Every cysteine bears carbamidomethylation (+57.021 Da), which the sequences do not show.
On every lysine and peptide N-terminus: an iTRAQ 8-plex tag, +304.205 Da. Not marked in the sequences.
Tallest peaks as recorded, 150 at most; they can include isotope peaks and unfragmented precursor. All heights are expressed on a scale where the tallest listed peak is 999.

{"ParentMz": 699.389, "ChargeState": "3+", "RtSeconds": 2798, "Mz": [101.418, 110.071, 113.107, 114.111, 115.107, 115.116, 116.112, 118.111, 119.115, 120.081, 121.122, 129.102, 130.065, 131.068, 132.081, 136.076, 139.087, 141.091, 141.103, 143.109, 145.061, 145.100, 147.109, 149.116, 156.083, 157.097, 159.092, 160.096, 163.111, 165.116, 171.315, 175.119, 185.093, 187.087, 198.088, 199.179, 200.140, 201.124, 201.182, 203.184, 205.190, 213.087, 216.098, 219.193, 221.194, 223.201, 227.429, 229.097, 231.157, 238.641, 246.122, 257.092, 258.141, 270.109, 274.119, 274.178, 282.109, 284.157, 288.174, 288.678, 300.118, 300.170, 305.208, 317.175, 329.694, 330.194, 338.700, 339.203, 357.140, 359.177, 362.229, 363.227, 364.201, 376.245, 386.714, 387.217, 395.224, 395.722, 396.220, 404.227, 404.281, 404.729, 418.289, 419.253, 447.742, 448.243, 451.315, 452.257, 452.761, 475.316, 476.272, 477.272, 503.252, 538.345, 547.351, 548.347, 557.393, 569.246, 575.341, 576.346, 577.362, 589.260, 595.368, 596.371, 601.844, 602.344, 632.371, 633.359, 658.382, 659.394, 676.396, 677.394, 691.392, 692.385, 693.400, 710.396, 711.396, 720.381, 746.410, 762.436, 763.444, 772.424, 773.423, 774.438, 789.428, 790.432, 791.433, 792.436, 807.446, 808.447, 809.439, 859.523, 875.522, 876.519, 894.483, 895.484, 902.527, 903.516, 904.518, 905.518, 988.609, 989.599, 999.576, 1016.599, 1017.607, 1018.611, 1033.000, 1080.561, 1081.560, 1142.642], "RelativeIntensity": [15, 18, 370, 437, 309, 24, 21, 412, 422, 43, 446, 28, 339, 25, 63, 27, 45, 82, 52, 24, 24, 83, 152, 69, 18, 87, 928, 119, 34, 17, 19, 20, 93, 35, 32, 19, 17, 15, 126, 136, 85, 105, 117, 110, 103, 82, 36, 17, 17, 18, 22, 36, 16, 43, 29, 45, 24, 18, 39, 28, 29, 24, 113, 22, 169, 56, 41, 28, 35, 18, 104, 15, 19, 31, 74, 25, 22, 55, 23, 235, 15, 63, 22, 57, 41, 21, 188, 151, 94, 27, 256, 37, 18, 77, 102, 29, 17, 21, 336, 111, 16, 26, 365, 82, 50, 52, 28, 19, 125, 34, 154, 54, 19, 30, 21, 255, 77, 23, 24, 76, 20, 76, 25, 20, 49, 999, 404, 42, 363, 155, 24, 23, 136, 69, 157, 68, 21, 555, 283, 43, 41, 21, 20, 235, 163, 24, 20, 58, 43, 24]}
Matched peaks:
113.107: tag reporter
114.111: tag reporter
115.107: tag reporter
115.116: tag reporter
116.112: tag reporter
118.111: tag reporter
119.115: tag reporter
121.122: tag reporter
129.102: int GV-28
145.061: int GS
157.097: int GV
159.092: imm. W
160.096: imm. W iso1
185.093: int SP
198.088: int TN-18
201.124: int VT
213.087: int PD
216.098: int TN
246.122: int WS-28
258.141: int GVT
270.109: int PDG
274.119: int WS
300.118: int SPD
300.170: int LW
305.208: tag ion
357.140: int SPDG
362.229: b1
395.224: y5-18^2
404.227: y5^2
404.729: y5^2 iso1
419.253: b2
447.742: y6^2
448.243: y6^2 iso1
451.315: y1
476.272: b3
477.272: b3 iso1
538.345: y2
575.341: b4
576.346: b4 iso1
577.362: y3-18
595.368: y3
596.371: y3 iso1
658.382: b5-18
676.396: b5
677.394: b5 iso1
692.385: y4-18
710.396: y4
711.396: y4 iso1
762.436: a6
763.444: a6 iso1
772.424: b6-18
773.423: b6-18 iso1
789.428: y5-18
790.432: b6
791.433: b6 iso1
792.436: b6 iso2
807.446: y5
808.447: y5 iso1
875.522: a7
876.519: a7 iso1
894.483: y6
895.484: y6 iso1
903.516: b7
904.518: b7 iso1
905.518: b7 iso2
988.609: a8
999.576: b8-17
1016.599: b8
1017.607: b8 iso1
1018.611: b8 iso2
1080.561: y7
1081.560: y7 iso1
Interpretation: GGGVTNLLWSPDGSK 0.99
Elemental formula: C79[13C]14H150N24[15N]2O28
Calculated mass: 2095.1523 Da
Species: Capra hircus
Neutral mass: 2095.145 Da

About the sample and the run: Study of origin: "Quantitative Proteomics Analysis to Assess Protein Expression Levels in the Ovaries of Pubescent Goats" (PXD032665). The specimen is from Capra hircus. Digestion: trypsin. Mass spectrometer: Q Exactive HF.